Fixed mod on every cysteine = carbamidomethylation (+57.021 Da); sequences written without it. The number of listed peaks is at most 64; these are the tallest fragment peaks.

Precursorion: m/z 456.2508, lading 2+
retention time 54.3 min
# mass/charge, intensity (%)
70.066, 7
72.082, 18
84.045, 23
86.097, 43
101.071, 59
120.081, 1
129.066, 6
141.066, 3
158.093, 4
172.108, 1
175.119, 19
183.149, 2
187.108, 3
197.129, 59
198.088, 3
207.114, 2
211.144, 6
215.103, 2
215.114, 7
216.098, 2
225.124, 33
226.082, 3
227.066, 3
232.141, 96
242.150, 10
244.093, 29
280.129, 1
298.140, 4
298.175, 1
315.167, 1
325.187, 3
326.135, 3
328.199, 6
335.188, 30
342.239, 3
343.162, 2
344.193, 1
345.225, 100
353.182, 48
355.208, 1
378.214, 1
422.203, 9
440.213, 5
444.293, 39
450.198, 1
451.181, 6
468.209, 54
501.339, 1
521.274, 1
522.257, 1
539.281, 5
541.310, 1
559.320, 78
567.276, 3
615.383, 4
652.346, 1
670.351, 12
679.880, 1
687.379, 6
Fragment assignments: 72.082: immonium V, 84.045: a1, 86.097: immonium L/I, 101.071: immonium Q, 158.093: y1-NH3, 175.119: y1, 187.108: int DV-CO, 197.129: a2, 207.114: b2-H2O, 215.103: int DV, 215.114: y2-NH3, 216.098: int QD-CO, 225.124: b2, 232.141: y2, 242.150: int LQ, 244.093: int QD, 325.187: a3, 328.199: y3-NH3, 335.188: y6-H2O^2+, 343.162: int QDV, 344.193: y6^2+, 345.225: y3, 353.182: b3, 440.213: a4, 444.293: y4, 450.198: b4-H2O, 451.181: b4-NH3, 468.209: b4, 539.281: a5, 541.310: y5-H2O, 559.320: y5, 567.276: b5, 670.351: y6-NH3, 687.379: y6
Match: [-17.0265]-QLQDVLGR
Assignment confidence: 0.99
Close rivals: -
PTMs: cyclisation to pyroglutamate on the N-terminus | Formula: C39H66N12O13 | Monoisotopic mass: 910.4872 Da | Bond coverage: 6 of 7 | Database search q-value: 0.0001 | Precursor neutral mass: 910.487 Da | Order not fixed by the main ion series: Q1-L2

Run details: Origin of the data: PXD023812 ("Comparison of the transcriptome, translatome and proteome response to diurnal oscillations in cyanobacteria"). The sample originates from Synechocystis sp. PCC 6803 substr. GT-I. Recorded for this sample: strain: PCC 6803 substrain GT-I; material: cells; medium: BG-11; setting: turbidostat photobioreactor, artificial day-night light regime, 7% CO2. The enzyme used for digestion was trypsin. Mass spectrometer Q Exactive HF, fragmentation HCD.